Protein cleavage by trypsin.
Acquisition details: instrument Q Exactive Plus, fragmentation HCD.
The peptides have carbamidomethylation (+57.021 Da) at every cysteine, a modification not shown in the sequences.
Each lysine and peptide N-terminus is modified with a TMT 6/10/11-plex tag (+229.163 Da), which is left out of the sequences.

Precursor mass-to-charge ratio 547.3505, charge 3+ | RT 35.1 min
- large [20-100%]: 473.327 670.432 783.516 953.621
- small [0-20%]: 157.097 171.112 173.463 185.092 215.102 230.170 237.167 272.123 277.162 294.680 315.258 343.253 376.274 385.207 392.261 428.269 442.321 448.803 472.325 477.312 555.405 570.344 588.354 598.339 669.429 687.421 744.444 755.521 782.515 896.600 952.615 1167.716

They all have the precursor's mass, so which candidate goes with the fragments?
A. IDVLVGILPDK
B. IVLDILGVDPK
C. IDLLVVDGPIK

Answer: B (IVLDILGVDPK).

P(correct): 99%
Fragment matches:
473.327 y2+
670.432 b4+
783.516 b5+
953.621 b7+
588.354 y3+
237.167 y2++
376.274 y1+
744.444 y5+
896.600 b6+
442.321 b2+
230.170 whole tag
157.097 internal-GV
555.405 b3+
755.521 a5+
343.253 b1+
294.680 y3++
272.123 internal-GVD
385.207 internal-LGVD
687.421 y4+
1167.716 b9+
215.102 internal-VD
171.112 internal-LG
570.344 y3-H2O+
315.258 a1+